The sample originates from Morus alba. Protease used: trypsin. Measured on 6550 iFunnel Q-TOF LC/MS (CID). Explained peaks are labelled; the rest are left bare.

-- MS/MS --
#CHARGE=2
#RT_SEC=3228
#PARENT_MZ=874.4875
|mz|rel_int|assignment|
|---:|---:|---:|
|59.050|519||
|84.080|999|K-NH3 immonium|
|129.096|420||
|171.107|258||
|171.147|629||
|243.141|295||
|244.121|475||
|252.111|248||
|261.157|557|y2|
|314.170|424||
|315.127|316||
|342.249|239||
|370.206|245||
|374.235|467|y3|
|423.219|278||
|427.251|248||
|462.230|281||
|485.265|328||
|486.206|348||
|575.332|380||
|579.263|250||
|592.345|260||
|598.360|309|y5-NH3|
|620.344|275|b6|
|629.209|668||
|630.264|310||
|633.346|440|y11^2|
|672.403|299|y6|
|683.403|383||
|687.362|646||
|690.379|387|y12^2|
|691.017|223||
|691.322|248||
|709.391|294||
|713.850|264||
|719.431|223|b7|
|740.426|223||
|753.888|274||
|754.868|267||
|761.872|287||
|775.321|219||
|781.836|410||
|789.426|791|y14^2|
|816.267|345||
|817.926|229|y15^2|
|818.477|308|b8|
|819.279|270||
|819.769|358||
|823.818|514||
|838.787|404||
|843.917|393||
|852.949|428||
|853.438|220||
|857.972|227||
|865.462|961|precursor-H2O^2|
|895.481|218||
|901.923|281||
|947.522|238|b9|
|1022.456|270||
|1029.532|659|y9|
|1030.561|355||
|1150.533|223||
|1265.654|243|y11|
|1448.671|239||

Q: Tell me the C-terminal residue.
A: Lysine, i.e. K.

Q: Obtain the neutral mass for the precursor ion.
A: 1746.960 Da = 2 × (m/z − 1.00728).

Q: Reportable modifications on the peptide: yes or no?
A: None.

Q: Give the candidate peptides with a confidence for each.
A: LGVVNHVVEEGQLLNK (prob. 99%)

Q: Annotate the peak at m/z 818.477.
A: The ion b8 gives the peak at m/z 818.477; it corresponds to the first 8 residues (LGVVNHVV), charge 1+.